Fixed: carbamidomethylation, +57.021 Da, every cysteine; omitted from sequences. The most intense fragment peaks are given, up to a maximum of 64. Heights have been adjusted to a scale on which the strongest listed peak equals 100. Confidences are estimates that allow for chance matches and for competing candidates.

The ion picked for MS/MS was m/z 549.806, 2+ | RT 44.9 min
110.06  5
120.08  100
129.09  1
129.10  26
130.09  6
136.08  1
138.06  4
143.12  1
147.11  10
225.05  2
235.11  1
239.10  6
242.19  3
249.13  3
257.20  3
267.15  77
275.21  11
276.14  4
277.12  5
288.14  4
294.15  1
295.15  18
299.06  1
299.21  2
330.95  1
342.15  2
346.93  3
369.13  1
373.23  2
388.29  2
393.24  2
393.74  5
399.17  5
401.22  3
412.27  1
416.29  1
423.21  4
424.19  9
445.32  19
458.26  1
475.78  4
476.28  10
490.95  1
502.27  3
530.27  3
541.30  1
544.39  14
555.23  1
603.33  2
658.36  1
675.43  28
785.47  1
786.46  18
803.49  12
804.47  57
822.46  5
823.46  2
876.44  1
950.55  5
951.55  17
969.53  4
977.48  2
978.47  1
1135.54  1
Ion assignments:
m/z 147.11: y1
m/z 275.21: y2
m/z 388.29: y3
m/z 445.32: y4
m/z 544.39: y5
m/z 675.43: y6
m/z 804.47: y7
m/z 951.55: y8
m/z 476.28: y8^2+
m/z 295.15: b2
m/z 424.19: b3
m/z 555.23: b4
m/z 129.10: y1-H2O
m/z 130.09: y1-NH3
m/z 257.20: y2-H2O
m/z 267.15: a2
m/z 242.19: internal LK
m/z 249.13: internal FQ[Deamidated]-CO
m/z 277.12: internal FQ[Deamidated]
m/z 288.14: internal MVG
m/z 299.21: internal GLK
m/z 401.22: internal MVGL
m/z 120.08: imm. F
Best hit: FFQ[Deamidated]MVGLKK
Match confidence: good
Not ruled out: n/a
Mods: deamidation on Q3
Elemental formula: C53H83N11O12S
Monoisotopic mass: 1097.5943 Da
Share of listed intensity explained: 77%
Species: Homo sapiens
Observed mass: 1097.597 Da
Residues the ladder does not order: none

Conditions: The sample material stems from Homo sapiens. Digestion was done with trypsin. Method used for fragmentation: HCD.